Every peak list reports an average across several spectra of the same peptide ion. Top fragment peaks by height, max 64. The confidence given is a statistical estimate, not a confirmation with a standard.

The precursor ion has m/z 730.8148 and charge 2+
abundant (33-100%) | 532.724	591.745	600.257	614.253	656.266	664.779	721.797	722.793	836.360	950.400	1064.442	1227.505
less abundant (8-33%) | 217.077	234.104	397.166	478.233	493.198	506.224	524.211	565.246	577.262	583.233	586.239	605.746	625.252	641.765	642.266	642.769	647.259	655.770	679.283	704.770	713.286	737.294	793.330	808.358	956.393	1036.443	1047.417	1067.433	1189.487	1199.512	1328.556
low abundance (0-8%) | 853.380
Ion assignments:
217.077: y2-NH3
234.104: y2
397.166: y3
478.233: a5
493.198: y4-H2O
506.224: b5
524.211: b10-NH3 2+
532.724: b10 2+
565.246: internal PHAC(+57.02)V
577.262: b6
586.239: y10-H2O 2+
605.746: b11-NH3 2+
614.253: b11 2+
625.252: y5
655.770: b12-H2O 2+
656.266: b12-NH3 2+
664.779: b12 2+
679.283: internal PHAC(+57.02)VN
721.797: precursor-H2O 2+
737.294: b7
808.358: a8
836.360: b8
950.400: b9
1036.443: a10
1047.417: b10-NH3
1064.442: b10
1189.487: y10
1199.512: a11
1227.505: b11
1328.556: b12
First choice: AAEPHAC(+57.02)VNNYTN (high, 99%)
Calculated monoisotopic mass: 1459.6150 Da
Intensity explained: 74%

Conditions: Sample source (organism): Zea mays. The technique used to fragment the peptides was CID.